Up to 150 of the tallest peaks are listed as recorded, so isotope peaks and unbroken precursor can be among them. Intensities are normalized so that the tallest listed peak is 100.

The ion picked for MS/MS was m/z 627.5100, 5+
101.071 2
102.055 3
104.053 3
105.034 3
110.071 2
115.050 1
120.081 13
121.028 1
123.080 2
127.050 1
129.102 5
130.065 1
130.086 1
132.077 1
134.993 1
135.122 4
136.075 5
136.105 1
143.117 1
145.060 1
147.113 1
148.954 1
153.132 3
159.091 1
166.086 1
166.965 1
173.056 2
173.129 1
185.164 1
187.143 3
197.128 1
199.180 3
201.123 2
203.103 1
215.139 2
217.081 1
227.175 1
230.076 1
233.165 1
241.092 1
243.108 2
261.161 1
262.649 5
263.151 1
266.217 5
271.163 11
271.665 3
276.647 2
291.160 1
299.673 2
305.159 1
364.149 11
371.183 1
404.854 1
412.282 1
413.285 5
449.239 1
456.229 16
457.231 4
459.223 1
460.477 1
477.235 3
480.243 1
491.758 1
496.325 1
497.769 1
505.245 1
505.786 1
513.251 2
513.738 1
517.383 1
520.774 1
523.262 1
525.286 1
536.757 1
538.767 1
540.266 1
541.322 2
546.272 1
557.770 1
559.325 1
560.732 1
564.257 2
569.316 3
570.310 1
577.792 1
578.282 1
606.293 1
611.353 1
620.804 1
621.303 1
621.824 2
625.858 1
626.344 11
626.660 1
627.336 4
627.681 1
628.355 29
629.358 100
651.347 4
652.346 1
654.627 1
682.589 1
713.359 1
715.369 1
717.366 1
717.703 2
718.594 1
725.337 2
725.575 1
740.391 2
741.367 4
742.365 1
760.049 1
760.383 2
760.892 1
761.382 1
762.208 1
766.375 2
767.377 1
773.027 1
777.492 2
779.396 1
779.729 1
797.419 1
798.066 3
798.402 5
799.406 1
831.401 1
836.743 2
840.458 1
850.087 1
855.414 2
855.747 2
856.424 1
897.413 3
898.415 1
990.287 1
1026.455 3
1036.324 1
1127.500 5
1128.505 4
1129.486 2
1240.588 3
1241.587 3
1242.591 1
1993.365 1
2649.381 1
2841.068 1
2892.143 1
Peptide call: ARGGNIGDGGGAADRVIN(deam)QILTEMDGMSTKK
Assignment confidence: weak
Not ruled out: ARGGNIGDGGGAADRVINQ(deam)ILTEMDGMSTKK (very weak)
These differ only in where the modification sits.
From protein: Transitional endoplasmic reticulum ATPase (VCP, P55072)
Position in protein: 585-615
Organism: Homo sapiens
Precursor neutral mass: 3132.514 Da
Interpreted peaks (best match):
- imm. Q, 101.07
- imm. E, 102.06
- imm. M, 104.05
- y1-H2O, 129.10
- y1-NH3, 130.09
- y1, 147.11
- GDG internal, 230.08
- GGGA internal, 243.11
- b6-NH3++, 276.65
- b7-NH3++, 305.16
- b8++, 371.18
- b5, 456.23
- b5 M+1, 457.23
- y9++, 513.74
- a6, 541.32
- y10++, 564.26
- b6, 569.32
- y11++, 620.80
- y11++ M+1, 621.30
- y6, 651.35
- y6 M+1, 652.35
- y19+++, 717.70
- b8, 741.37
- b8 M+1, 742.37
- y21+++, 760.38
- y7, 766.38
- y7 M+1, 767.38
- y22+++, 779.40
- y22+++ M+1, 779.73
- y24+++, 836.74
- b10, 855.41
- b10 M+1, 856.42
- y8, 897.41
- y8 M+1, 898.42
- y9, 1026.46
- y10, 1127.50
- y10 M+1, 1128.51
- y11, 1240.59
- y11 M+1, 1241.59
- y11 M+2, 1242.59

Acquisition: The sample was obtained from Homo sapiens. Proteolysis was carried out with trypsin. MS2 fragmentation method: HCD.